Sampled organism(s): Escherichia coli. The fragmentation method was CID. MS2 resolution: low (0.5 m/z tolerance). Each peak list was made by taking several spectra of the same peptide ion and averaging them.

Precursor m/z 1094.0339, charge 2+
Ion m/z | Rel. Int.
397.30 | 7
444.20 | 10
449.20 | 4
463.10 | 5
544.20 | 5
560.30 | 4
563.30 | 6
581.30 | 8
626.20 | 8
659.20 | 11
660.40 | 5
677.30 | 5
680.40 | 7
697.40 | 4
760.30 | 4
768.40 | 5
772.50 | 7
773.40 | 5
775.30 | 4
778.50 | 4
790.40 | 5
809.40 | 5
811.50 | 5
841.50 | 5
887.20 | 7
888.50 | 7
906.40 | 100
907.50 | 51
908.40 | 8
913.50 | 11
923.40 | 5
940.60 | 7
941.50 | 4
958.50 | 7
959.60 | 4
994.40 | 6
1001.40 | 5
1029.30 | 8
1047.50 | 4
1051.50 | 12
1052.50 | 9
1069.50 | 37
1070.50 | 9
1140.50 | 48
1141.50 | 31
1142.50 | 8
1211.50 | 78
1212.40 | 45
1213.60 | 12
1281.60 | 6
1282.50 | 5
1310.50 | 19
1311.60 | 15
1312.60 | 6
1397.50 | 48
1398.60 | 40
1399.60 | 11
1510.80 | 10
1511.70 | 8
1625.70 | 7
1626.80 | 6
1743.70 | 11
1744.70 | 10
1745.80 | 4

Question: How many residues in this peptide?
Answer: A total of 20 residues.

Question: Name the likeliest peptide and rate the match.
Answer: EVADFDISVAAYPEVHPEAK (prob. 0.99)

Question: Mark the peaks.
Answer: y4 at 444.20 | y5 at 581.30 | y6 at 680.40 | y7 at 809.40 | y8 at 906.40 | y9 at 1069.50 | y10 at 1140.50 | y11 at 1211.50 | y12 at 1310.50 | y13 at 1397.50 | y14 at 1510.80 | y15 at 1625.70 | b6 at 677.30 | b7 at 790.40 | b10 at 1047.50 | b12 at 1281.60 | b16 at 1743.70 | y5-H2O at 563.30 | y8-H2O at 888.50 | y9-H2O at 1051.50 | b4-H2O at 397.30 | b5-H2O at 544.20 | b6-H2O at 659.20 | b9-H2O at 958.50 | b10-H2O or y19^2+ at 1029.30 | y8 isotope at 907.50 | b9-H2O isotope at 959.60 | y9-H2O isotope at 1052.50 | y9 isotope at 1070.50 | y10 isotope at 1141.50 | y11 isotope at 1212.40 | b12 isotope at 1282.50 | y12 isotope at 1311.60 | y13 isotope at 1398.60 | y14 isotope at 1511.70 | y15 isotope at 1626.80 | b16 isotope at 1744.70

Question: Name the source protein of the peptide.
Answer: 5,10-methylenetetrahydrofolate reductase (metF, P0AEZ1), residues 141 to 160.

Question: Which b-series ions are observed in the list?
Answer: b6, b7, b10, b12 and b16.

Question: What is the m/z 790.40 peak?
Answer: m/z 790.40 is identified as b7, representing the first 7 residues (EVADFDI), charge 1+.